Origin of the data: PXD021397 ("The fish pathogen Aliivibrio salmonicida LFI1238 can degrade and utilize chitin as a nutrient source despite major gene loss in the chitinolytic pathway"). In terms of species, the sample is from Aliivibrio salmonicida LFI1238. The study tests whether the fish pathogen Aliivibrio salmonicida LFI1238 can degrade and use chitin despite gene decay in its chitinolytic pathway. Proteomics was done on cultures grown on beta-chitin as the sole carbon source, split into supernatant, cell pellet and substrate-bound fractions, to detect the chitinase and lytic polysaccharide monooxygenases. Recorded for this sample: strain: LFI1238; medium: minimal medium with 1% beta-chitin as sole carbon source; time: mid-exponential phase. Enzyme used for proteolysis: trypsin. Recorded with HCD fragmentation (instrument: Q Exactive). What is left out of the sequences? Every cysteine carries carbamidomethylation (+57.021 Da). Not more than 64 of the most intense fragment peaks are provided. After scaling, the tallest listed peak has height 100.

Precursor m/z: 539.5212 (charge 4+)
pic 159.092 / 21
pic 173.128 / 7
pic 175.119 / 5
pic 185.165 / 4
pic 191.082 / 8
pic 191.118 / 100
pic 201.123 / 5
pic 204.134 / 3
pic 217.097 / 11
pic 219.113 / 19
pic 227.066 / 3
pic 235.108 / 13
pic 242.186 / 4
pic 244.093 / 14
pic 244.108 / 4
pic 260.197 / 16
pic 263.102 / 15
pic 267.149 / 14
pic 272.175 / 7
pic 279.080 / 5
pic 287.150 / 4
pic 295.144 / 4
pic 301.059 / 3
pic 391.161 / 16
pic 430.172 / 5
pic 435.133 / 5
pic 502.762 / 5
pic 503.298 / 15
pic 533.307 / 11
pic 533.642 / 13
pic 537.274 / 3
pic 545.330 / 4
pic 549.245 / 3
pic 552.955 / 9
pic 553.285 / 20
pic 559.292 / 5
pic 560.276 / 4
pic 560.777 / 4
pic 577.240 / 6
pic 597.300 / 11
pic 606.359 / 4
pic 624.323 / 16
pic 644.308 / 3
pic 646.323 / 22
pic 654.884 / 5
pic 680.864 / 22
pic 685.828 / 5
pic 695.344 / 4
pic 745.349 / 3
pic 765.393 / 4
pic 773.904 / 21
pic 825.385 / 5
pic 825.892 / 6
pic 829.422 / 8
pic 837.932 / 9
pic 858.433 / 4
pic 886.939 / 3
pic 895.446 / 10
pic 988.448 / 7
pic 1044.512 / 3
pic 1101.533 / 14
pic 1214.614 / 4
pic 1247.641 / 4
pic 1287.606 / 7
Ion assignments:
  260.197 y2+ +LK
  503.298 y4+ +GW
  502.762 y8++
  560.276 y9++ +D
  1247.641 y10+ +K
  624.323 y10++
  680.864 y11++ +I
  773.904 y12++ +W
  837.932 y13++ +Q
  895.446 y14++ +D
  597.300 y14+++
  646.323 y15+++ +F
  695.344 y16+++ +F
  219.113 b2+ +AF
  242.186 y2-H2O+
  1101.533 y9-H2O+
  765.393 y12-NH3++
  829.422 y13-NH3++
  886.939 y14-NH3++
  191.118 a2+
  235.108 FD-CO internal
  244.093 DQ internal
  244.108 GW internal
  263.102 FD internal
  267.149 FF-CO internal
  295.144 FF internal
  391.161 FDQ internal
  430.172 DQW internal
  577.240 FDQW internal
  159.092 imm. W
  560.777 y9++ iso1
Top candidate: AFFDQWIKDRTEDGWLK
Assignment confidence: confident
Formula: C101H143N25O28
Precursor mass error: +1.0 ppm
Intensity explained: 69%
Organism: Aliivibrio salmonicida
Precursor neutral mass: 2154.056 Da